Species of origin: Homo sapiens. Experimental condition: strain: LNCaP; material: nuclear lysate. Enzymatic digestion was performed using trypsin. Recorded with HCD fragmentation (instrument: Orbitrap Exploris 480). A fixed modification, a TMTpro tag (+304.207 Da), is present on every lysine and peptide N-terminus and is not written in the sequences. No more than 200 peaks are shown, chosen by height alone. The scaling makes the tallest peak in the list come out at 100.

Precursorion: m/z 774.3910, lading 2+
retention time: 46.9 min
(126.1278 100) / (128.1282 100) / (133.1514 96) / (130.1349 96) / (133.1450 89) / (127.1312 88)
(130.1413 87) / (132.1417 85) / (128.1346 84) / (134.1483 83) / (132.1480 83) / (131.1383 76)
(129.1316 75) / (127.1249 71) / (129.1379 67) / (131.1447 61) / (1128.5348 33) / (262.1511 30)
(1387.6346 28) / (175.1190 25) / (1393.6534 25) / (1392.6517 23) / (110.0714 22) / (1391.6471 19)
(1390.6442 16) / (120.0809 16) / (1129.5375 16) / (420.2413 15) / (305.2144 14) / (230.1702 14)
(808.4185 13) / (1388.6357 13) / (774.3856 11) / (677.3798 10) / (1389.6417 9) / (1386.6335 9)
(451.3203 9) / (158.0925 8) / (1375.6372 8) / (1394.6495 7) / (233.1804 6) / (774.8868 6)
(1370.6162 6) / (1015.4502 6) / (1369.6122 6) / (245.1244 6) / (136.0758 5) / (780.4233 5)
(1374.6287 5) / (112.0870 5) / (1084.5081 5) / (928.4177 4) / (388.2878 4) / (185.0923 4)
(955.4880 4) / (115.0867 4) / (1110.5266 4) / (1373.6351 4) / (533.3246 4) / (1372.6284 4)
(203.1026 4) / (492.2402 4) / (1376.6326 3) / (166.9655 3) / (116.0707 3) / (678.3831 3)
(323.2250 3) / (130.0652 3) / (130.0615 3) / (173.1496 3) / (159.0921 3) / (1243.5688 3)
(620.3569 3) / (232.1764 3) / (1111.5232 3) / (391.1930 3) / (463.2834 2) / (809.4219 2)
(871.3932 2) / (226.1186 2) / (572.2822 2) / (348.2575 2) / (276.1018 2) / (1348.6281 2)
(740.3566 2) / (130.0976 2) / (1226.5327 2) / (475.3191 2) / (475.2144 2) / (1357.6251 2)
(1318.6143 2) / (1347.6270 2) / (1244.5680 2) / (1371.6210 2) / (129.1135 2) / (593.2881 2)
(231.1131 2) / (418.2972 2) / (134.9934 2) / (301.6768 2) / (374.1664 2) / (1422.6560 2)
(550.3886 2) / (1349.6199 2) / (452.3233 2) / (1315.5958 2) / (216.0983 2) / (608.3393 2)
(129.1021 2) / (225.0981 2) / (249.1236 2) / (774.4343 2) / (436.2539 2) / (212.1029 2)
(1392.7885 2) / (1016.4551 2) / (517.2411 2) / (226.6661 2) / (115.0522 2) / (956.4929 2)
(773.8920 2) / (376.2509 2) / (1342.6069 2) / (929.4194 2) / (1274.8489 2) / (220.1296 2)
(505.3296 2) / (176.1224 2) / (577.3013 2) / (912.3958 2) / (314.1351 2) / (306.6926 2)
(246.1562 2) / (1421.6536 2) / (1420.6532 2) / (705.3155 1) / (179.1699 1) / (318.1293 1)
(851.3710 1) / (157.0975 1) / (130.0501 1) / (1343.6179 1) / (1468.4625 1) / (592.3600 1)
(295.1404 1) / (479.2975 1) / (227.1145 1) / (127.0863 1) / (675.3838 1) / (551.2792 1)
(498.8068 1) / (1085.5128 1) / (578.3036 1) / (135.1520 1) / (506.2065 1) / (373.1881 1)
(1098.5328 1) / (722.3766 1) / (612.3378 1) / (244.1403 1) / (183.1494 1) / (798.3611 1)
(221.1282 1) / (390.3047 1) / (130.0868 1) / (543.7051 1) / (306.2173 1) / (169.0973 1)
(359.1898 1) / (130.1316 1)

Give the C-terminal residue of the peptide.
The residue is arginine (R).

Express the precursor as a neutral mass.
Neutral mass: 1546.767 Da; formula: (m/z − 1.00728) × 2.

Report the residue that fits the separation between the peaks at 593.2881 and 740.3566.
Here the gap is 147.0685, a match for phenylalanine (F) with its residue mass of 147.0684.

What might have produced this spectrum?
DLSGMFTTESR
Confidence: 99%

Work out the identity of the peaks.
m/z 175.12: y(1)
m/z 262.15: y(2)
m/z 391.19: y(3)
m/z 492.24: y(4)
m/z 593.29: y(5)
m/z 740.36: y(6)
m/z 871.39: y(7)
m/z 928.42: y(8)
m/z 1015.45: y(9)
m/z 1128.53: y(10)
m/z 420.24: b(1)
m/z 533.32: b(2)
m/z 620.36: b(3)
m/z 677.38: b(4)
m/z 808.42: b(5)
m/z 955.49: b(6)
m/z 158.09: y(1)-NH3
m/z 244.14: y(2)-H2O
m/z 245.12: y(2)-NH3
m/z 374.17: y(3)-NH3
m/z 475.21: y(4)-NH3
m/z 1110.53: y(10)-H2O
m/z 505.33: a(2)
m/z 592.36: a(3)
m/z 780.42: a(5)
m/z 774.39: precursor++
m/z 276.10: internal SGM
m/z 318.13: internal TES
m/z 112.09: immonium R-NH3
m/z 120.08: immonium F
m/z 129.11: immonium R
m/z 305.21: intact tag
m/z 126.13: reporter ion
m/z 127.12: reporter ion
m/z 127.13: reporter ion
m/z 128.13: reporter ion
m/z 128.13: reporter ion
m/z 129.13: reporter ion
m/z 129.14: reporter ion
m/z 130.13: reporter ion
m/z 130.13: reporter ion
m/z 130.14: reporter ion
m/z 131.14: reporter ion
m/z 131.14: reporter ion
m/z 132.14: reporter ion
m/z 132.15: reporter ion
m/z 133.15: reporter ion
m/z 133.15: reporter ion
m/z 134.15: reporter ion
m/z 135.15: reporter ion
m/z 176.12: y(1) 13C
m/z 306.22: intact tag 13C
m/z 678.38: b(4) 13C
m/z 774.89: precursor++ 13C
m/z 809.42: b(5) 13C
m/z 929.42: y(8) 13C
m/z 956.49: b(6) 13C
m/z 1016.46: y(9) 13C
m/z 1111.52: y(10)-H2O 13C
m/z 1129.54: y(10) 13C

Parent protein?
Cleavage and polyadenylation specificity factor subunit 1 (CPSF1, Q10570), residues 703 to 713.

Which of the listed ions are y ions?
y1, y2, y3, y4, y5, y6, y7, y8, y9 and y10.

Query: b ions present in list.
b1, b2, b3, b4, b5 and b6.

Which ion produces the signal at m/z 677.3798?
It is b(4) at m/z 677.3798: the first 4 residues (DLSG), charge 1+.